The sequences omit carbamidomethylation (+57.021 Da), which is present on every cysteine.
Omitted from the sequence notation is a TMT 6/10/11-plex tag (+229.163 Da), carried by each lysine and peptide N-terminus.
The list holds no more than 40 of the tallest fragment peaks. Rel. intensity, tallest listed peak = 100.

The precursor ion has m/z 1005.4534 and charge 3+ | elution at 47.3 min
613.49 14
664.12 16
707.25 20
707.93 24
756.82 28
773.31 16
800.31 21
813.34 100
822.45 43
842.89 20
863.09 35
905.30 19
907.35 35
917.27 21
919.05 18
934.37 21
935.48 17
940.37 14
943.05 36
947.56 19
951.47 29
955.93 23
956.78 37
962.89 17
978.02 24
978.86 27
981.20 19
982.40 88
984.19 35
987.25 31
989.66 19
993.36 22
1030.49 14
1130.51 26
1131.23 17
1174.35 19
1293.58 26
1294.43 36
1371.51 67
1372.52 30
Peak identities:
| m/z | ion |
|---|---|
| 1130.51 | y10 |
| 1371.51 | y13 |
| 989.66 | b7 |
| 943.05 | b16^2 |
| 917.27 | b24^3 |
| 773.31 | b13-H3PO4^2 |
| 982.40 | b17-H2O^2 |
| 905.30 | y17^2 or b15-H2O^2 |
Assignment: SRTLSQSSES(+79.97)GTLPSGPPGHTM(+15.99)EVSC
Posterior probability: 20%
Alternative assignments: SRTLSQSSESGT(+79.97)LPSGPPGHTM(+15.99)EVSC (15%); SRTLSQSS(+79.97)ESGTLPSGPPGHTM(+15.99)EVSC (10%); SRTLS(+79.97)QSSESGTLPSGPPGHTM(+15.99)EVSC (5%)
The fragments leave the site open.

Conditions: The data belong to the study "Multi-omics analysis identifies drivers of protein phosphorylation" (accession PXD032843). Origin (species): Mus musculus. The sample: strain: Collaborative Cross strains (mixed in multiplex); material: liver; treatment: fasted 6 hours; extract: Fe-NTA phosphopeptide enrichment; multiplexed samples: male and female mice of 58 Collaborative Cross strains plus pooled reference. Digestion enzyme: trypsin. Fragment ions were generated by CID. Low-resolution MS/MS; allow 0.5 m/z on fragment masses.